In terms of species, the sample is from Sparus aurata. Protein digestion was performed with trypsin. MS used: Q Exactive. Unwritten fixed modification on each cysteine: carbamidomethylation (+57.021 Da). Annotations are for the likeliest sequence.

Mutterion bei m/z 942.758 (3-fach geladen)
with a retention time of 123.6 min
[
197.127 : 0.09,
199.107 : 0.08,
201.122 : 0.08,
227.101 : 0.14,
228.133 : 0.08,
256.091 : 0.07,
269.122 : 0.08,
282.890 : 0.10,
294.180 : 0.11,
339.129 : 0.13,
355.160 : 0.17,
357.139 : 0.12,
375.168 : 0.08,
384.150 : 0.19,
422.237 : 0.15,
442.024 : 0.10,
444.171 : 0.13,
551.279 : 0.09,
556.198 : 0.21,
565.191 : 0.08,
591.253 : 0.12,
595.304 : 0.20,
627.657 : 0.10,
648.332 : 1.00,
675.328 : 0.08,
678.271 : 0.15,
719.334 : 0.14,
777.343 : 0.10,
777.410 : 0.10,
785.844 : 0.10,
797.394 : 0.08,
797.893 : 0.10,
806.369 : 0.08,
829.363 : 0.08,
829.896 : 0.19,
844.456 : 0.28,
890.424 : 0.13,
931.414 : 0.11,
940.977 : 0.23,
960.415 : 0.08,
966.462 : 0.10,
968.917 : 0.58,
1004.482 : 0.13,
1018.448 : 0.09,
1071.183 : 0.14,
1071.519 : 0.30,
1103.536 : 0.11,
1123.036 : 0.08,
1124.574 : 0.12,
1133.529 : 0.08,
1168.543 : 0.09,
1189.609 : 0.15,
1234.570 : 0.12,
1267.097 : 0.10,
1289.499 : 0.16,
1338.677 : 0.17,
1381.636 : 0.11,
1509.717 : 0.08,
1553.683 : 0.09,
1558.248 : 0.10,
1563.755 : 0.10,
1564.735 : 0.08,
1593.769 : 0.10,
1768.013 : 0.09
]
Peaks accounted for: {"294.180": "y2 +FK", "422.237": "y3 +Q", "551.279": "y4 +E", "648.332": "y5 +P", "844.456": "y7 +PV", "1004.482": "y8 +C", "1133.529": "y9 +E", "1234.570": "y10 +T", "1381.636": "y11 +F", "1553.683": "y13 +GD", "777.343": "y13²⁺", "968.917": "y17²⁺", "1018.448": "y18²⁺ +V", "565.191": "b5", "678.271": "b6 +I", "890.424": "b8 +LV", "269.122": "internal PGN", "355.160": "internal PEQ", "375.168": "internal M[+15.9949]NI", "384.150": "internal PGND", "556.198": "internal PGNDGD"}
Best hit: SSEM[+15.9949]NILVPGNDGDFTECPVPEQFK - high, 99%
Formula: C121H184N30O44S2
Calculated mass: 2825.2524 Da
Explained intensity: 45%
Cleavages seen: 14 of 24
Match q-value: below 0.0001
Taxon: Sparus aurata
Stretches of unproven order: S1-N5, P9-D12, G13-D14, P19-V20, F24-K25